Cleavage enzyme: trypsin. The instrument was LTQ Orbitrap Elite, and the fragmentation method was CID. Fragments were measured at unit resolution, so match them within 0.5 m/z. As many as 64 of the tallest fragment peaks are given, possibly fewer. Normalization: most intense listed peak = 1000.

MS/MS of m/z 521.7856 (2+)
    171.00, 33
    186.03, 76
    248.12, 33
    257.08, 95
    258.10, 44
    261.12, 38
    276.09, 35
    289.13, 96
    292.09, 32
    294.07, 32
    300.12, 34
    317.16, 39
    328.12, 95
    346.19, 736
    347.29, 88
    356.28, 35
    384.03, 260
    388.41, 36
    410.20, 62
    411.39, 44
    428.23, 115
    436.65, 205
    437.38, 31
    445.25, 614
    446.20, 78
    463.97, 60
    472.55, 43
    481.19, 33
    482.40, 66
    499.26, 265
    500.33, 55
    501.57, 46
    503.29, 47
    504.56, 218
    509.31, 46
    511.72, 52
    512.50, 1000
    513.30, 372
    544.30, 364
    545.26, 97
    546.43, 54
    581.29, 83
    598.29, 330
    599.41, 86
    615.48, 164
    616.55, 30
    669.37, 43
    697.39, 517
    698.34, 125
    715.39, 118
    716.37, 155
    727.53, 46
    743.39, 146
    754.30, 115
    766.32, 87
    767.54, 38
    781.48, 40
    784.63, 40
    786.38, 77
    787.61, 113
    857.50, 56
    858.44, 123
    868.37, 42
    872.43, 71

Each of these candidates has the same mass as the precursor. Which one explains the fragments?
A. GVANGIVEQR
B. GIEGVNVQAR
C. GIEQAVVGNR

C, peptide GIEQAVVGNR.

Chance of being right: 99%
Peak labels:
289.13  y2
300.12  b3
328.12  y3-H2O
346.19  y3
410.20  b4-H2O
428.23  b4
436.65  y8++
445.25  y4
446.20  y4 iso1
481.19  b5-H2O
499.26  b5
500.33  b5 iso1
512.50  parent-H2O++
544.30  y5
545.26  y5 iso1
581.29  b6-NH3
598.29  b6
599.41  b6 iso1
615.48  y6
616.55  y6 iso1
669.37  a7
697.39  b7
698.34  b7 iso1
743.39  y7
754.30  b8
868.37  b9
872.43  y8